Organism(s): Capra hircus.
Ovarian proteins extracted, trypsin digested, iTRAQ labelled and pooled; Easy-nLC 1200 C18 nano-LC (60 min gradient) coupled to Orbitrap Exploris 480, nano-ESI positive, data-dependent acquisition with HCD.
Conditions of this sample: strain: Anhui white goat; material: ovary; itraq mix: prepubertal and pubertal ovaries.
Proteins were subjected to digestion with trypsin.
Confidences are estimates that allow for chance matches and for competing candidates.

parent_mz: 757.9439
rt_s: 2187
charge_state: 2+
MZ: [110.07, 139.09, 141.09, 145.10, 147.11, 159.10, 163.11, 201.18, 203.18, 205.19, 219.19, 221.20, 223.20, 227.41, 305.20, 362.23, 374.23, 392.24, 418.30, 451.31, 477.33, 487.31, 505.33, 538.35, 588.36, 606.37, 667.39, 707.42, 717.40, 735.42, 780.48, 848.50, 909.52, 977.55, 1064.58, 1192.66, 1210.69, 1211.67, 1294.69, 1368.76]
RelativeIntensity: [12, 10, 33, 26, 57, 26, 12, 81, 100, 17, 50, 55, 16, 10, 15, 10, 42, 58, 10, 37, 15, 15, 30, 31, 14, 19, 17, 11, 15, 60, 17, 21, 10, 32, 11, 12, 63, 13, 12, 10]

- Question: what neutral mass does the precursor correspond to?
  1513.873 Da, from (m/z − 1.00728) × 2.

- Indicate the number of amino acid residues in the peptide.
  Number of residues: 8.

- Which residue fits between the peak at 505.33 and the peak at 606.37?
  They sit 101.04 apart, and that matches threonine (T) (residue mass 101.05).

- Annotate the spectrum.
  y1 = 451.31, y2 = 538.35, y3 = 667.39, y4 = 780.48, y5 = 909.52, b1 = 392.24, b2 = 505.33, b3 = 606.37, b4 = 735.42, b5 = 848.50, b6 = 977.55, b7 = 1064.58, b2-18 = 487.31, b3-18 = 588.36, b4-18 = 717.40, a2 = 477.33, a4 = 707.42

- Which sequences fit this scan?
  [iTRAQ8plex]-SLTELESK[iTRAQ8plex] (99%)

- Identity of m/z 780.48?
  Ion: y4. m/z: 780.48. Corresponds to the last 4 residues (LESK), charge 1+.

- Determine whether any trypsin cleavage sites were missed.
  None present.

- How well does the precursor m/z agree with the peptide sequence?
  From the calculated m/z, 757.9479, an error of -5.3 ppm follows.

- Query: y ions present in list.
  y1, y2, y3, y4 and y5.